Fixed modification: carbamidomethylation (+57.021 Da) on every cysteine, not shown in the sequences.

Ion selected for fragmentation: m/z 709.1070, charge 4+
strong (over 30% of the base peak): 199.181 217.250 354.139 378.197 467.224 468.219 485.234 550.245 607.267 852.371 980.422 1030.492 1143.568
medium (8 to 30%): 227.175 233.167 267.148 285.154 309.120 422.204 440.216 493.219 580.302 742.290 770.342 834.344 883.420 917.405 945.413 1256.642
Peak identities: y4+ at 378.197, y5+ +D at 493.219, y6+ +G at 550.245, y7+ +G at 607.267, y10+ +GST at 852.371, y12+ +GA at 980.422, b5+ at 485.234, b4-H2O+ at 354.139, b5-H2O+ at 467.224, b6-H2O+ at 580.302, int. II-CO at 199.181, int. II at 227.175, int. GNI at 285.154
Plausible peptides:
#1 EAGNIILFFDEIHQILGAGSTGGDSGSK | 0.90
PTMs: none; Calculated mass: 2832.3930 Da; Precursor mass error: +2.1 ppm; Matched intensity: 59%; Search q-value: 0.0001; Protein's organism: Streptococcus mutans; Neutral mass: 2832.399 Da; Order taken from the database: E1-I5, I6-L16, G17-A18, G19-T21, S25-K28

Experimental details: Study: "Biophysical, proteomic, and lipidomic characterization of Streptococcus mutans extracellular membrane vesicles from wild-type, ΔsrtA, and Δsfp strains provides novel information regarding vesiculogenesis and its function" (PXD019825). The specimen is from Streptococcus mutans serotype C. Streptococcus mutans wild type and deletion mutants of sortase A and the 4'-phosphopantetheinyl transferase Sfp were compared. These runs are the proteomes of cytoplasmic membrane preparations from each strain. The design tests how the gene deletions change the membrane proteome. Sample details: material: cytoplasmic membrane; medium: Terleckyj defined medium; genotype: sfp deletion. enzyme=trypsin. What were the spectra measured on? Q Exactive HF.